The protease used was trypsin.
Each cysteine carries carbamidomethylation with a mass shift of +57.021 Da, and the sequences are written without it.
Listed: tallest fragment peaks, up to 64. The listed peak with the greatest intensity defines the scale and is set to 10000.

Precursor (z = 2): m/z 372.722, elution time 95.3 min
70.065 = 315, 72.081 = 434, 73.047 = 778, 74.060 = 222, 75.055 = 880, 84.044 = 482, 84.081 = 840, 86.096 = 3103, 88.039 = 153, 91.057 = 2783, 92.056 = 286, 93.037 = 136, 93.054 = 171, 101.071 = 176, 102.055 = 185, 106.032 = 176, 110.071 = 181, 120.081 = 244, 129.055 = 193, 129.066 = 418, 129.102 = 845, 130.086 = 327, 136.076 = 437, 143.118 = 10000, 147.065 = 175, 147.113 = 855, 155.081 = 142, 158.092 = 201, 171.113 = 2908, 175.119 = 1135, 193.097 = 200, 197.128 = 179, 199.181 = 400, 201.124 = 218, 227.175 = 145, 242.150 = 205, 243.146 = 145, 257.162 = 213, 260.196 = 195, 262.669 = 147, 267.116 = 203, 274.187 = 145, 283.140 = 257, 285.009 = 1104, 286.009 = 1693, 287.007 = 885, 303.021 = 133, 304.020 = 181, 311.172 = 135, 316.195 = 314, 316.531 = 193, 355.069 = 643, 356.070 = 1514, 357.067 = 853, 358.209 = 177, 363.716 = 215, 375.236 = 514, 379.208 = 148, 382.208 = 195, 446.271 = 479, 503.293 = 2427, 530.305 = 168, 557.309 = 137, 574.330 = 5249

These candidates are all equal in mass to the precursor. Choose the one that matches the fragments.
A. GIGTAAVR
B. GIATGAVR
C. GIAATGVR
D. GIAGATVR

D. Matched b and y ion counts: 4 for A, 6 for B, 6 for C and 8 for D.

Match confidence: 99%
Peak assignments: 72.081 [V immonium]; 74.060 [T immonium]; 86.096 [L/I immonium]; 101.071 [AG-28 internal]; 129.066 [AG internal]; 143.118 [a2]; 158.092 [y1-17]; 171.113 [b2]; 175.119 [y1]; 201.124 [TV internal]; 242.150 [b3]; 243.146 [y5-18^2+]; 257.162 [y2-17]; 274.187 [y2]; 358.209 [y3-17]; 363.716 [parent-18^2+]; 375.236 [y3]; 446.271 [y4]; 503.293 [y5]; 557.309 [y6-17]; 574.330 [y6]